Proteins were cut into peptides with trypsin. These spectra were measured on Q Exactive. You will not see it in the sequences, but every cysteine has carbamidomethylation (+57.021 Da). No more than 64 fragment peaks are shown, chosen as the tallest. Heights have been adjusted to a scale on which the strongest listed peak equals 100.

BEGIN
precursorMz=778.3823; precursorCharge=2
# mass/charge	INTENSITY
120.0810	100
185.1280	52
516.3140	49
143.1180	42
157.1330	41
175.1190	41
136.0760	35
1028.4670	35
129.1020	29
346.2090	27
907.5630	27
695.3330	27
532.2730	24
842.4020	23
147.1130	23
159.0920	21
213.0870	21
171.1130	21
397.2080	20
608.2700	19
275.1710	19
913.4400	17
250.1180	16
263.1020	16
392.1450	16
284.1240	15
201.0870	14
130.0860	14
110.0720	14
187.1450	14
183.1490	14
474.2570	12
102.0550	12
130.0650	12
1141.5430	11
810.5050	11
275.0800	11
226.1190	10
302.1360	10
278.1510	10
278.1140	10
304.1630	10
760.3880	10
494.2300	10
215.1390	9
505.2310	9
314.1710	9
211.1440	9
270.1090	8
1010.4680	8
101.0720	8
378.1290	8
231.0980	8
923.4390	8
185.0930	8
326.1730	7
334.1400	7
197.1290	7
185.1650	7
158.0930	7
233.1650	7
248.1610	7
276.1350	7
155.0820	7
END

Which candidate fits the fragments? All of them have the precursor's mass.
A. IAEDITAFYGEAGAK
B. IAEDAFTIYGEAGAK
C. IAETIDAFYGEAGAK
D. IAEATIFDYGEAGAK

Choose C, IAETIDAFYGEAGAK. Matches among the b and y ions: 9 for A, 7 for B, 11 for C and 7 for D.

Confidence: firm
Assigned peaks:
147.1130 → y1
275.1710 → y3
346.2090 → y4
532.2730 → y6
695.3330 → y7
842.4020 → y8
913.4400 → y9
1028.4670 → y10
1141.5430 → y11
185.1280 → b2
314.1710 → b3
129.1020 → y1-H2O
130.0860 → y1-NH3
397.2080 → b4-H2O
157.1330 → a2
187.1450 → internal TI-CO
197.1290 → internal TI-H2O
201.0870 → internal AE
213.0870 → internal ET-H2O
215.1390 → internal TI
231.0980 → internal ET
284.1240 → internal AET-H2O
302.1360 → internal AET
334.1400 → internal DAF
102.0550 → imm. E
120.0810 → imm. F
136.0760 → imm. Y